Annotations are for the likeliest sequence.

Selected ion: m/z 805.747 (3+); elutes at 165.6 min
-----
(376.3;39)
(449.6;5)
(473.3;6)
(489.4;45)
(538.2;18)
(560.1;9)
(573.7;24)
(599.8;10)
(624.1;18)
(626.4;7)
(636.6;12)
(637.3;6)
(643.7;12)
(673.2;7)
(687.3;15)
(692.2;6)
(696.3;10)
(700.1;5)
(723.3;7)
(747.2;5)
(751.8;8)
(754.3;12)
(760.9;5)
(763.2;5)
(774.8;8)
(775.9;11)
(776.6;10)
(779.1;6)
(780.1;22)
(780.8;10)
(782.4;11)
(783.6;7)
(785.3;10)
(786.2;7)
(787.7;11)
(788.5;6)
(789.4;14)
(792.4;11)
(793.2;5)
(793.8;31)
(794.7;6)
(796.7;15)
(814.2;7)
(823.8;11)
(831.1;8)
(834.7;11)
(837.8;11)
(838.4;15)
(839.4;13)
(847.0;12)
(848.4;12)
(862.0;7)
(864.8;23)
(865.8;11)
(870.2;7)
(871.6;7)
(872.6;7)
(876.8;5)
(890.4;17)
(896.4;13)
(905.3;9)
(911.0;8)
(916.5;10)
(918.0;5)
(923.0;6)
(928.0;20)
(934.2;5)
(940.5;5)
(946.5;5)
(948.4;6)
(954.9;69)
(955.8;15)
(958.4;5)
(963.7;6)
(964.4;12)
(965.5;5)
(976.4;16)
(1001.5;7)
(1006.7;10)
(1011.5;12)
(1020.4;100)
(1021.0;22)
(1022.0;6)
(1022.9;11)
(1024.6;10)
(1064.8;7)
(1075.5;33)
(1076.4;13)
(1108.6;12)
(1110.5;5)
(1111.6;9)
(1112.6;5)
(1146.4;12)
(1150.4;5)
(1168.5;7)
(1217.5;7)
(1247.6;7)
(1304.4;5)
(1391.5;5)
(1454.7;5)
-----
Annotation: y1 +K(tmt) = 376.3 | y2 +L = 489.4 | y4 +SF = 723.3 | y5 +D = 838.4 | y6 +W = 1024.6 | y7 +S = 1111.6 | b7 = 905.3 | b8 +A = 976.4 | b9 +V = 1075.5 | b9++ = 538.2 | b10 +A = 1146.4 | b10++ = 573.7 | b11 +T = 1247.6 | b11++ = 624.1 | b13++ +GS = 696.3 | b14++ +W = 789.4 | b15++ +D = 847.0 | b16++ +S = 890.4 | b18++ +FL = 1020.4 | b8-H2O = 958.4 | b13-H2O++ = 687.3 | b15-H2O++ = 837.8 | b17-H2O++ = 954.9 | b18-H2O++ = 1011.5 | a8 = 948.4 | b9 13C = 1076.4 | y7 13C = 1112.6
Call: (tmt)-GVTDDGMAVATGSWDSFLK(tmt)
Match probability: 99%
Other possibilities: n/a
Formula: C101[13C]8H169N23[15N]2O34S
Monoisotopic mass: 2414.2194 Da
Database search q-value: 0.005
Measured neutral mass: 2414.219 Da
Specificity: one end was not made by the enzyme

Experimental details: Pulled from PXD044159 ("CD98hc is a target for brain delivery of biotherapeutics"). The material is from Homo sapiens. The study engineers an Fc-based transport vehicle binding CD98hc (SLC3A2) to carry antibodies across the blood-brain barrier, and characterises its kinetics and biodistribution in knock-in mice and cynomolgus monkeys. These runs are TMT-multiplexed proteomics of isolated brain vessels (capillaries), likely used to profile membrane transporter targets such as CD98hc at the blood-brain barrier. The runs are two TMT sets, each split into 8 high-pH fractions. The digest was prepared with trypsin. Acquired on Orbitrap Fusion with CID. Fragments were measured at unit resolution, so match them within 0.5 m/z.